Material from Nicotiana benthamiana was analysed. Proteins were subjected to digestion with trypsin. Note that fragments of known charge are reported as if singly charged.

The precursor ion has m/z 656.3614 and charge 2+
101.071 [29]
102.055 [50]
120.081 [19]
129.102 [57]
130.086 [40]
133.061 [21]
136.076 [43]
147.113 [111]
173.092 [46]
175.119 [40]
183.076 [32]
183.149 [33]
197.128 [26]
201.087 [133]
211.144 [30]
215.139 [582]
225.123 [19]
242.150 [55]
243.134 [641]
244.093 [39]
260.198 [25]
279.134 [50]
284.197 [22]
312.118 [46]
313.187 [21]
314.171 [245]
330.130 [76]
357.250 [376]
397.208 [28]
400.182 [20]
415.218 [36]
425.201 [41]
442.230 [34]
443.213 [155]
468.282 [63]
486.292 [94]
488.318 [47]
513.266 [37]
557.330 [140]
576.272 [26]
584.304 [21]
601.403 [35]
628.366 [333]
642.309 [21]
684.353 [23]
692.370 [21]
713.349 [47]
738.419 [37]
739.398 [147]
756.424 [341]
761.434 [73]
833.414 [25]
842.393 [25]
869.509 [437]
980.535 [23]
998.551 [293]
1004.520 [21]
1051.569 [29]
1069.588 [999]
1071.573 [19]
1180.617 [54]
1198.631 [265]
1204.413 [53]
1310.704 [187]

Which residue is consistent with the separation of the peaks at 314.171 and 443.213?
The residue mass of glutamate (E) is 129.043, which matches the gap of 129.042.

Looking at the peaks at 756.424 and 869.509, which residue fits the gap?
For a gap of 113.085, the match is leucine or isoleucine (L/I), with residue mass 113.084.

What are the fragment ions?
101.071 Imm-Q | 102.055 Imm-E | 129.102 y1-H2O | 130.086 y1-NH3 | 147.113 y1 | 173.092 int. EA-CO | 183.076 int. EA-H2O | 183.149 int. PI-CO | 201.087 int. EA | 211.144 int. PI | 215.139 a2 | 225.123 b2-H2O | 242.150 int. LQ | 243.134 b2 | 260.198 y2 | 312.118 int. EAE-H2O | 313.187 int. LQA | 314.171 b3 | 330.130 int. EAE | 357.250 y3 | 400.182 int. QAAE | 415.218 a4 | 425.201 b4-H2O | 442.230 int. AELQ | 443.213 b4 | 468.282 y4-H2O | 486.292 y4 | 557.330 y5 | 628.366 y6 | 684.353 b6 | 738.419 y7-H2O | 739.398 y7-NH3 | 756.424 y7 | 869.509 y8 | 980.535 y9-H2O | 998.551 y9 | 1051.569 y10-H2O | 1069.588 y10 | 1180.617 y11-H2O | 1198.631 y11

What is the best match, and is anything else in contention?
IEAELQAAEPIK
Confidence: 0.99

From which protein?
Protein FLX-like 2 (LOC104228826, A0A1U7WZN3, Nicotiana sylvestris), residues 128 to 139; it is shared, with other genes numbering 1.

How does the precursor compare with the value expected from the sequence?
The mass error is 0.0 ppm, as the calculated m/z is 656.3614.

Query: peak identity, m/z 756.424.
Identity of m/z 756.424: y7 - the last 7 residues (QAAEPIK), charge 1+.

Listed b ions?
b2, b3, b4 and b6.